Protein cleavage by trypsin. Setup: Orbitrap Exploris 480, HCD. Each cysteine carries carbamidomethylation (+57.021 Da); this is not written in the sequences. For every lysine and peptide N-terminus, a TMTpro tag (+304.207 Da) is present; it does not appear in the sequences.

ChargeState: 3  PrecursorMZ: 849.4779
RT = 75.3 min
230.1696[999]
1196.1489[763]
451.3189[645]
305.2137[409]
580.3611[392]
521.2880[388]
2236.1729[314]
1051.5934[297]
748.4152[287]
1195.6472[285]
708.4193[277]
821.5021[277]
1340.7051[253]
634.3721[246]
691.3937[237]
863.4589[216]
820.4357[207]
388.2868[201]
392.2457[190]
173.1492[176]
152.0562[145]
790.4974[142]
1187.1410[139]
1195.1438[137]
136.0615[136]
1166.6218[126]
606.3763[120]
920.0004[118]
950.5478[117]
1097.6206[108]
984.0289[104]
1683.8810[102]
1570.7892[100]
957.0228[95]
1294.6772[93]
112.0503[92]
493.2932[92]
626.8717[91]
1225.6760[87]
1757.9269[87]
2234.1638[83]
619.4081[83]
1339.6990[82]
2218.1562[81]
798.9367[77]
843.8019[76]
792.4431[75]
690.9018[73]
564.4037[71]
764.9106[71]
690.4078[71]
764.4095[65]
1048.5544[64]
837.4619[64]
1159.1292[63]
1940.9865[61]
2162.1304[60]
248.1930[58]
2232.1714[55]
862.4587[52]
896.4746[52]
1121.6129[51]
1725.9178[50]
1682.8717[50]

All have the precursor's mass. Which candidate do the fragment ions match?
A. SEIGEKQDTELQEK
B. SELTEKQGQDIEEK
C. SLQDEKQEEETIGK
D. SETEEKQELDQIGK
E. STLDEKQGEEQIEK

SEIGEKQDTELQEK, listed as A. The counts of b and y ions that match are 23 for A, 8 for B, 4 for C, 4 for D and 12 for E.

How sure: very high, 99%
Explained peaks: tag ion (305.2137); b1 (392.2457); y1 (451.3189); a2 (493.2932); b2 (521.2880); y2 (580.3611); a3 (606.3763); b6^2+ (626.8717); b3 (634.3721); y3-H2O (690.4078); b7^2+ (690.9018); b4 (691.3937); y3 (708.4193); b8^2+ (748.4152); a5 (792.4431); b9^2+ (798.9367); b5 (820.4357); y4 (821.5021); p-NH3^3+ (843.8019); b10^2+ (863.4589); b11^2+ (920.0004); y5 (950.5478); y11^2+ (957.0228); b12^2+ (984.0289); b13^2+ (1048.5544); y6 (1051.5934); y7 (1166.6218); y8 (1294.6772); b10 (1725.9178)